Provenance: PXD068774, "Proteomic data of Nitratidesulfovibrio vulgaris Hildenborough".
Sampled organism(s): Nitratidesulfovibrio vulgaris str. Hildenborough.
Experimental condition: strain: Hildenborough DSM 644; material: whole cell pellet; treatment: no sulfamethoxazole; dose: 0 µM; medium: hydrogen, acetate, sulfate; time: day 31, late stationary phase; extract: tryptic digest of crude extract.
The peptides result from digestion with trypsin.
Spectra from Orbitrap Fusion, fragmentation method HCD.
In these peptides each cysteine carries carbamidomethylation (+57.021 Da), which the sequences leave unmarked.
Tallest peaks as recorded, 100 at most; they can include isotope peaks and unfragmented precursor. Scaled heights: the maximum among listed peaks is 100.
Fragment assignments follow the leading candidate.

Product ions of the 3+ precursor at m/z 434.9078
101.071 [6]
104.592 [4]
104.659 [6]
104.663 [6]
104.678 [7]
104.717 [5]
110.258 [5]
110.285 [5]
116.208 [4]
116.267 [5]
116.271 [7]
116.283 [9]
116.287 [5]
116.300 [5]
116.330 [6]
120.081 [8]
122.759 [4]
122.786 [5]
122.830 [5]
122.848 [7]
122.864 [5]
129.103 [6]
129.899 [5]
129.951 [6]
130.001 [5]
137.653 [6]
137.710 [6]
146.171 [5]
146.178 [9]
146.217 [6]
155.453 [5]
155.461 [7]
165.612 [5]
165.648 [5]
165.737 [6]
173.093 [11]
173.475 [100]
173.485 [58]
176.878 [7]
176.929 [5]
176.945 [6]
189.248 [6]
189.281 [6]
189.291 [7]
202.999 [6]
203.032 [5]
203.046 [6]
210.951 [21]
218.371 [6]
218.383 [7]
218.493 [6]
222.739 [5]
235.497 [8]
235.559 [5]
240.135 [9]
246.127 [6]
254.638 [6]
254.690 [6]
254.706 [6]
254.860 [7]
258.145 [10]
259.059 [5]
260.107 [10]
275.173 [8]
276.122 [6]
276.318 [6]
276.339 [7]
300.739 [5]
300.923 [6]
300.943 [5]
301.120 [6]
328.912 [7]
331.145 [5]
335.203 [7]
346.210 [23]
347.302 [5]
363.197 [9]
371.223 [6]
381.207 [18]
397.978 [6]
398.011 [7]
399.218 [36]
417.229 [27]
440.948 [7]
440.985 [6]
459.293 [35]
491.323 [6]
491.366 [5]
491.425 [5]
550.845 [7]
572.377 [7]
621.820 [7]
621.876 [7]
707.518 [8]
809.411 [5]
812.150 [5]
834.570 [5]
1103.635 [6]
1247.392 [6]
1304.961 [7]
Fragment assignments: 101.071 (imm. Q); 129.103 (y1-H2O); 173.093 (b2); 258.145 (y2-NH3); 275.173 (y2); 346.210 (y3); 459.293 (y4); 572.377 (y5)
Leading candidate: TAVCIDAILAQK
Reliability: very likely
Formula: C56H99N15O18S; Monoisotopic mass: 1301.7013 Da; Precursor mass error: +0.2 ppm; Matched intensity: 12%; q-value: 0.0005; Protein match: ATP synthase subunit alpha (atpA, Q72E02); Observed mass: 1301.702 Da; Residues the ladder does not order: T1-A2, V3-A7, Q11-K12